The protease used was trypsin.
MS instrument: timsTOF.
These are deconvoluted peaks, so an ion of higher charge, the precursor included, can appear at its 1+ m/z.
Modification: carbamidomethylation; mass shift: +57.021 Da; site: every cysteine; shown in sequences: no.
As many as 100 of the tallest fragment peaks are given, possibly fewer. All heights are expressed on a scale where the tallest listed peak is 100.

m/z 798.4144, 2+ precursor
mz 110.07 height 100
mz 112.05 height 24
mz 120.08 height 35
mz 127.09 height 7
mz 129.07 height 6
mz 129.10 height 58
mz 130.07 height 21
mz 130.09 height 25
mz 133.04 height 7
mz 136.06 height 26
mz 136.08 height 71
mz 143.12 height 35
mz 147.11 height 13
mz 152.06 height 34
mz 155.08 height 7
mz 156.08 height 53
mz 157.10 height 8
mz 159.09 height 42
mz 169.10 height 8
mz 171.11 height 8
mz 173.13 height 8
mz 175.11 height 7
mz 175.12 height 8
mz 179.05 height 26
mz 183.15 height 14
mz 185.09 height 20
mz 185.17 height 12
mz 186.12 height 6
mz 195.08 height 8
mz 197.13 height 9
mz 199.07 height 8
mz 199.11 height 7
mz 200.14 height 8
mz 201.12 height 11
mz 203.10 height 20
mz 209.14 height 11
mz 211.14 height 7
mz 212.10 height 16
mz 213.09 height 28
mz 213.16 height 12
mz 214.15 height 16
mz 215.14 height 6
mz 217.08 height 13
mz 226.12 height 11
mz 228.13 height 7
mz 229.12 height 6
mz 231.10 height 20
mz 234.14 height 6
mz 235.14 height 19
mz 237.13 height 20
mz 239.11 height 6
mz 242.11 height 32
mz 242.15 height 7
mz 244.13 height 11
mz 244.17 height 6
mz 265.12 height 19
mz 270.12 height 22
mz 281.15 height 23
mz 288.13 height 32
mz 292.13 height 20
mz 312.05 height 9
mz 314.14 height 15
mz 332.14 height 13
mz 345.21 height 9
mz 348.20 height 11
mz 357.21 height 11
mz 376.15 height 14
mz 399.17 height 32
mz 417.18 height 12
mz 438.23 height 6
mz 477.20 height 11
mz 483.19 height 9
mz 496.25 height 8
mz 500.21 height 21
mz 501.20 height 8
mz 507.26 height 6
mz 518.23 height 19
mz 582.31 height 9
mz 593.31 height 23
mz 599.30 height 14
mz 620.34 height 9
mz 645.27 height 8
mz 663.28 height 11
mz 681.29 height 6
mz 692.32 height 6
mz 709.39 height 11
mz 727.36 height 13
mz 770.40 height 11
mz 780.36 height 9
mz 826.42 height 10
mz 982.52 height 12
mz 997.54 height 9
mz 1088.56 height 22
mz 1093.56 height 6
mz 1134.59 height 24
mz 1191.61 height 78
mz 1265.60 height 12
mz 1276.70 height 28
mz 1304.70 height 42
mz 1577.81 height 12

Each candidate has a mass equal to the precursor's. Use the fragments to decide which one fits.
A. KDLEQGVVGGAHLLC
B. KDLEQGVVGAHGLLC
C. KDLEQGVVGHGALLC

Pick B, KDLEQGVVGAHGLLC.

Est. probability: 99%
Marked peaks:
110.07	immonium H
133.04	immonium C(cam)
179.05	y_1+
226.12	b_2-H2O+
228.13	internal-VGA
244.13	b_2+
292.13	y_2+
357.21	b_3+
599.30	y_5+
709.39	b_14++
727.36	y_7+
770.40	b_7+
826.42	y_8+
982.52	y_10+
997.54	b_10+
1093.56	y_11-NH3+
1134.59	b_11+
1191.61	b_12+
1276.70	a_13+
1304.70	b_13+